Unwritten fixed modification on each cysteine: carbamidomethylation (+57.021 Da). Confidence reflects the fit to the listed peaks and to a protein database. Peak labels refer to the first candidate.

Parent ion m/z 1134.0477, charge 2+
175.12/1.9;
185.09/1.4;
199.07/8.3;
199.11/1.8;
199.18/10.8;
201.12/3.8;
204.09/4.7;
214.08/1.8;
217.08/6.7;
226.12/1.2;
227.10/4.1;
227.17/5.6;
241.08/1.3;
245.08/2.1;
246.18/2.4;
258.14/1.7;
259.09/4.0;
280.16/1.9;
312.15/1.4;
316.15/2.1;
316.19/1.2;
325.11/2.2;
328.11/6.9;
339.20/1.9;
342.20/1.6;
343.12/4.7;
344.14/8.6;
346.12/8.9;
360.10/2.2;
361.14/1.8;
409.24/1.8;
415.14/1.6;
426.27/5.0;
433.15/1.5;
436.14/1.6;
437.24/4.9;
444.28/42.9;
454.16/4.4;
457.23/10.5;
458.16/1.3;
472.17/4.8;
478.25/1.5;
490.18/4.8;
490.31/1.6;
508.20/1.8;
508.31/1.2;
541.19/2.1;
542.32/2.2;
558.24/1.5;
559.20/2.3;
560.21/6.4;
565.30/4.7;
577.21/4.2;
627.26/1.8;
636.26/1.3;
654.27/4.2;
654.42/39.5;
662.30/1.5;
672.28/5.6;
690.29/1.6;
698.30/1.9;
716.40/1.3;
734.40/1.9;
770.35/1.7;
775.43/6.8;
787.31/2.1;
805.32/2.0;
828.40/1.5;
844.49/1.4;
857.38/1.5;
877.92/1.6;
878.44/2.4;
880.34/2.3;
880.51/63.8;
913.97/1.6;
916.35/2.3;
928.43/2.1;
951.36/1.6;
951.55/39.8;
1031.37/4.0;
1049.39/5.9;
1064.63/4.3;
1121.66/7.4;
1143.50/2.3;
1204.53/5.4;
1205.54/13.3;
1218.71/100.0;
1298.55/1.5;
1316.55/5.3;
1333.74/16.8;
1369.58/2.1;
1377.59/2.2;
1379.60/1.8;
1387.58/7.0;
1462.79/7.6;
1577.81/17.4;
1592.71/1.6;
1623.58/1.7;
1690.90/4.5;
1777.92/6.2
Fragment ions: y2 +VK at 246.18, y4 +PT at 444.28, y6 +PL at 654.42, y8 +PE at 880.51, y9 +A at 951.55, y10 +L at 1064.63, y11 +G at 1121.66, y12 +P at 1218.71, y13 +D at 1333.74, y14 +E at 1462.79, y15 +D at 1577.81, y16 +L at 1690.90, y17 +S at 1777.92, b4 at 361.14, b5 +E at 490.18, b6 +S at 577.21, b7 +L at 690.29, b8 +D at 805.32, b10 +ED at 1049.39, b13 +PGL at 1316.55, b14 +A at 1387.58, y4-H2O at 426.27, b3-H2O at 214.08, b4-H2O at 343.12, b5-H2O at 472.17, b6-H2O at 559.20, b7-H2O at 672.28, b8-H2O at 787.31, b9-H2O at 916.35, b10-H2O at 1031.37, b13-H2O at 1298.55, b14-H2O at 1369.58, a7 at 662.30, internal SE-H2O at 199.07, internal PT at 199.11, internal SL at 201.12, internal SE at 217.08, internal PE at 227.10, internal EE-H2O at 241.08, internal DE at 245.08, internal EE at 259.09, internal SLD at 316.15, internal SEE-H2O at 328.11, internal PGLA at 339.20, internal SEE at 346.12, internal DED at 360.10, internal PLPT at 409.24, internal SSEE at 433.15, internal PEPL at 437.24, internal PGLAPE at 565.30
Peptide matches:
1. GSSEESLDEDPGLAPEPLPTVK, 99%
PTMs: none; Theoretical neutral mass: 2266.0853 Da; Mass error: -1.9 ppm; Backbone bonds with an ion: 14 of 21; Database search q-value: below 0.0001; Measured neutral mass: 2266.081 Da

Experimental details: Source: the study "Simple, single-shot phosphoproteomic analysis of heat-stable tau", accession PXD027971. Species listed for the study: Macaca mulatta and Rattus norvegicus. Sample conditions: material: dorsolateral prefrontal cortex; time: 19.5 years of age; age group: aged, low tau phosphorylation; extract: heat-stable fraction, total lysate (unenriched). The protease used was trypsin. The instrument in this experiment was Q Exactive.